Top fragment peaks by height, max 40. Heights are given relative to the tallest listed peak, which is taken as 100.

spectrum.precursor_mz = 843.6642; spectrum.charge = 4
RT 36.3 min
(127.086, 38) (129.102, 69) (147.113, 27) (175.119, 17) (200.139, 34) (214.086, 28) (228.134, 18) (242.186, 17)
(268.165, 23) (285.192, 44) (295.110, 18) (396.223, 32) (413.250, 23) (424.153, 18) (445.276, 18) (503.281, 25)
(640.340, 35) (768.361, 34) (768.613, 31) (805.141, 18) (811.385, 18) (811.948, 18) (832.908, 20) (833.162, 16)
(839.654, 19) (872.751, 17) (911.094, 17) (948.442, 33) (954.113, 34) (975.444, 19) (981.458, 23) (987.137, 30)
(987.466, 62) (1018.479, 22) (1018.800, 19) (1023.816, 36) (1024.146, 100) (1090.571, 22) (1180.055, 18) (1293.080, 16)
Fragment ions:
mz,ion
147.113,y1 +K
503.281,y4 +NLE
640.340,y5 +H
1180.055,y19(2+)
872.751,y21(3+) +EK
911.094,y22(3+) +D
954.113,y23(3+) +E
987.137,y24(3+) +V
285.192,b2 +[Carbamyl]-LK
413.250,b3 +Q
268.165,b2-17
396.223,b3-17
129.102,a1
987.466,y24(3+) isotope
Interpretation: [Carbamyl]-LKQVEDEKNSFREQLEEEEEAKHNLEK, probability 90%
Mods: carbamylation on the N-terminus | Theoretical neutral mass: 3370.6277 Da | Intensity explained: 41% | Bond coverage: 9 of 26 | Observed mass: 3370.628 Da

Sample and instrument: The sample derives from Homo sapiens. Enzyme used for proteolysis: trypsin. The fragmentation method was HCD.